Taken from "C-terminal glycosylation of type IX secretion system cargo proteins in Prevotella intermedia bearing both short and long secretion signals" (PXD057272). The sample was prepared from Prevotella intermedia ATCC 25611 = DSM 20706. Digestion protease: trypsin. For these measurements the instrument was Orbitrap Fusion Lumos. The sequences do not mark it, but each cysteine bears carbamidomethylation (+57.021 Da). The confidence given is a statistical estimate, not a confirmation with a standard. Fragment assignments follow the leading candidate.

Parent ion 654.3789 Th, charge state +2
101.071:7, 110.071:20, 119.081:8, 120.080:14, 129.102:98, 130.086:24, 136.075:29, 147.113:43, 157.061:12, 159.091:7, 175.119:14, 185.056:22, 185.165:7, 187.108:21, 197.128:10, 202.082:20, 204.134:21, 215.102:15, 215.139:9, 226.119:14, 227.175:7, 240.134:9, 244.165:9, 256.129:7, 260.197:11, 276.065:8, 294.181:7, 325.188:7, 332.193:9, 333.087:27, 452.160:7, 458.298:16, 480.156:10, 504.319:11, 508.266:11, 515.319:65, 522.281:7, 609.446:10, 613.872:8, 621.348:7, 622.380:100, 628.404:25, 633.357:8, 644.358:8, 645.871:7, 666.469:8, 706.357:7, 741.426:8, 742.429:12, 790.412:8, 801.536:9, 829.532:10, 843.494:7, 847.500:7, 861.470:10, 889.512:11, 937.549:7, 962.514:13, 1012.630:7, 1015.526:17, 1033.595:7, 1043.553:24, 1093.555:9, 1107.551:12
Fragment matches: 147.113 (y1); 204.134 (y2); 332.193 (y4); 609.446 (b5); 666.469 (b6); 829.532 (b7); 1033.595 (b9); 129.102 (y1-H2O); 130.086 (y1-NH3); 187.108 (y2-NH3); 801.536 (a7); 622.380 (p-CH4SO(2+)); 645.871 (p-NH3(2+)); 136.075 (immonium Y)
Match: RIIIIGYM(+15.99)GAGK
Certainty: firm
Modifications: oxidation on M8
Elemental formula: C59H102N16O15S
Mass error: +0.1 ppm
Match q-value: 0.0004
Protein match: Shikimate kinase (aroK, A0A2G8IAG2)
Residues: 11-22
Species: Prevotella intermedia
Order not fixed by the main ion series: R1-I5